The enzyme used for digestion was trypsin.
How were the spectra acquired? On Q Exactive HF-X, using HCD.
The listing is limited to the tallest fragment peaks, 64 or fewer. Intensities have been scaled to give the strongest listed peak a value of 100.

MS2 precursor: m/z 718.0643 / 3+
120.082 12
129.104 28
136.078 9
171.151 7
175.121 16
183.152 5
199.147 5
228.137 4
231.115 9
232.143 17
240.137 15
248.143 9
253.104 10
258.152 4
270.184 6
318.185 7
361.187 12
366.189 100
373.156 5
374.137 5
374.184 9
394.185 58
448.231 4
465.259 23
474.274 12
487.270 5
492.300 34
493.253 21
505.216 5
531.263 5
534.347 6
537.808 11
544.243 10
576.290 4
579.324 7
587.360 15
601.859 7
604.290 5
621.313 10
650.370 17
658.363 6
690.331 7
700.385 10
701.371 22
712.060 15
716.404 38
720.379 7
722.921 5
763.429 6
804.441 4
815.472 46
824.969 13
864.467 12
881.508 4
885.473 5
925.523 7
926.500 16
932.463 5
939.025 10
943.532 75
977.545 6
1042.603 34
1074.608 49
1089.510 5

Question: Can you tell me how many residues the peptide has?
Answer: It contains 18 residues.

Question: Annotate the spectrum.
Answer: 1074.608 [y9] | 175.121 [y1] | 712.060 [prec-H2O+++] | 824.969 [y14++] | 120.082 [imm F] | 864.467 [y7] | 537.808 [y9++] | 939.025 [y16++] | 544.243 [b5-NH3] | 248.143 [a2] | 601.859 [y10++] | 690.331 [b6-H2O] | 318.185 [int(LGF)] | 534.347 [y4] | 977.545 [y8] | 932.463 [b8-H2O] | 374.137 [b3-NH3] | 722.921 [y12++] | 373.156 [b3-H2O] | 881.508 [y15++]

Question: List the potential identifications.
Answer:
  QFDLGFIEKPITNDFIVR [confident]

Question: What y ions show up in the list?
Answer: y1, y4, y7, y8, y9, y10, y12, y14, y15 and y16.

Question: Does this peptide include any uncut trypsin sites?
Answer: None were missed.

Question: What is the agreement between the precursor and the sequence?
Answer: Using the theoretical m/z of 718.0528, one obtains an error of +16.1 ppm.